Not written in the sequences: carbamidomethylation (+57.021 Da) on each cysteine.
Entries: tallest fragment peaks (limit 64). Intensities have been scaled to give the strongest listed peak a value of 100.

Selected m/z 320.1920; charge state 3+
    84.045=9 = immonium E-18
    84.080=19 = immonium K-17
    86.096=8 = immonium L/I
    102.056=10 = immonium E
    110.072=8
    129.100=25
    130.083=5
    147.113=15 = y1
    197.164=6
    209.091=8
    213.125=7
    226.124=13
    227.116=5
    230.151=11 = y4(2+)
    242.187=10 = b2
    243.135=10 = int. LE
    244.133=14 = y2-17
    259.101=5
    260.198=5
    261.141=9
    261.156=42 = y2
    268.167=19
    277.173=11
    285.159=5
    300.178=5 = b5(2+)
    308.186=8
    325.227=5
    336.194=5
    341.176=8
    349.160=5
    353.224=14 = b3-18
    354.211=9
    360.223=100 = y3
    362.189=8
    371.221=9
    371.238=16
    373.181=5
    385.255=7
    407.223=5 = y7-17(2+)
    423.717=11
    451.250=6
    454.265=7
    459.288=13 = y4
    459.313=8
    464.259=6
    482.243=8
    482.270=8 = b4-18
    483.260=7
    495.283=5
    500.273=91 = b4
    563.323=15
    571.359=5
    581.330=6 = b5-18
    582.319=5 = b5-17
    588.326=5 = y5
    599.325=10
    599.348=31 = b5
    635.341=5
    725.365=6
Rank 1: KLEEVVNK (0.99)
Monoisotopic mass: 957.5495 Da | Precursor mass error: +4.9 ppm | From protein: Zinc finger CCCH domain-containing protein 15 (ZC3H15, Q8WU90) | Taxon: Homo sapiens | Neutral mass: 957.554 Da

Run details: Sample from Homo sapiens. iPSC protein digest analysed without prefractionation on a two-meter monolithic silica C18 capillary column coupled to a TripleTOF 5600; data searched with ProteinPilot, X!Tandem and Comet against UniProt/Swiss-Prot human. Sample details: strain: 414C2 induced pluripotent stem cell line; material: cells. Enzyme used for proteolysis: trypsin. These spectra were measured on TripleTOF 5600.